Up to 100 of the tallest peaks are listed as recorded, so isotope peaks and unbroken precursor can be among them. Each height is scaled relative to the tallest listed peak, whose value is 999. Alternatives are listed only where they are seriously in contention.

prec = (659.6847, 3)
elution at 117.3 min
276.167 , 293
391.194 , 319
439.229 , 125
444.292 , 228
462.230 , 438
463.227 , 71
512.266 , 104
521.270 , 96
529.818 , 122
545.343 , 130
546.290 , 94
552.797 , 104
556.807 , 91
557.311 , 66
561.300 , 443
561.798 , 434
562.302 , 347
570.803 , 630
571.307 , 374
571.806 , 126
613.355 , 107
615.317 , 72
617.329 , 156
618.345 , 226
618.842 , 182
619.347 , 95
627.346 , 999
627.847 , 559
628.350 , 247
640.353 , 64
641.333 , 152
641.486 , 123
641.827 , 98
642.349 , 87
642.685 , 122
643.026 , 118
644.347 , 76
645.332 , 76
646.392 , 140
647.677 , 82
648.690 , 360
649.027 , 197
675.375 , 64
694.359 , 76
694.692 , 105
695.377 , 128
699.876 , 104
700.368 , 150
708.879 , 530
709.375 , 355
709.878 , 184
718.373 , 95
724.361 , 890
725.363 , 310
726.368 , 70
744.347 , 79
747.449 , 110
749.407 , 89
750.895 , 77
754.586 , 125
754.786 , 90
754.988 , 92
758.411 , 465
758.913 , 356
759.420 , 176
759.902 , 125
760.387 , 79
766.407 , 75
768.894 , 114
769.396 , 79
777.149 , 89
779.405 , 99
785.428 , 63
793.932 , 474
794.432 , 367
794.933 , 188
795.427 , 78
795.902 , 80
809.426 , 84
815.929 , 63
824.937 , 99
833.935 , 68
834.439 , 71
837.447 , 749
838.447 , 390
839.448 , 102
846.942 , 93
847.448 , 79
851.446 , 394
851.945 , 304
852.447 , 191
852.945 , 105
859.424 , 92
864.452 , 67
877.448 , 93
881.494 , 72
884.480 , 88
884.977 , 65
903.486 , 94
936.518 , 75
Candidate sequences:
1. PRGIALSSDGSVLYVADTR - very strong, 99%
PTMs: none | Monoisotopic mass: 1976.0327 Da | Error: -0.2 ppm | Share of listed intensity explained: 65% | Measured neutral mass: 1976.032 Da
What each peak is: 276.17: y2, 391.19: y3, 462.23: y4, 512.27: b11-H2O²⁺, 521.27: b11²⁺, 561.30: y5, 570.80: b12²⁺, 571.31: b12²⁺ iso1, 571.81: b12²⁺ iso2, 618.35: b13-H2O²⁺, 618.84: b13-H2O²⁺ iso1, 619.35: b13-H2O²⁺ iso2, 627.35: b13²⁺, 627.85: b13²⁺ iso1, 628.35: b13²⁺ iso2, 699.88: b14-H2O²⁺, 700.37: b14-NH3²⁺, 708.88: b14²⁺, 709.38: b14²⁺ iso1, 709.88: b14²⁺ iso2, 724.36: y6, 725.36: y6 iso1, 726.37: y6 iso2, 749.41: b15-H2O²⁺, 758.41: b15²⁺, 758.91: b15²⁺ iso1, 759.42: b15²⁺ iso2, 793.93: b16²⁺, 794.43: b16²⁺ iso1, 794.93: b16²⁺ iso2, 824.94: y16-H2O²⁺, 833.94: y16²⁺, 834.44: y16²⁺ iso1, 837.45: y7, 838.45: y7 iso1, 839.45: y7 iso2, 851.45: b17²⁺, 851.95: b17²⁺ iso1, 852.45: b17²⁺ iso2, 852.95: b17²⁺ iso3, 936.52: y8

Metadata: Chemoautotrophic acid mine drainage biofilms grown in laboratory bioreactors with (15NH4)2SO4 as nitrogen source; whole-cell protein extract digested and analysed by LC-MS/MS on an LTQ Orbitrap Velos with Orbitrap MS2. Experimental condition: organism: acid mine drainage microbial community; material: biofilm; time: time point 0; setting: laboratory bioreactor, 40 °C, aerobic. Proteolytic enzyme: trypsin. These are CID spectra acquired on LTQ Orbitrap Velos.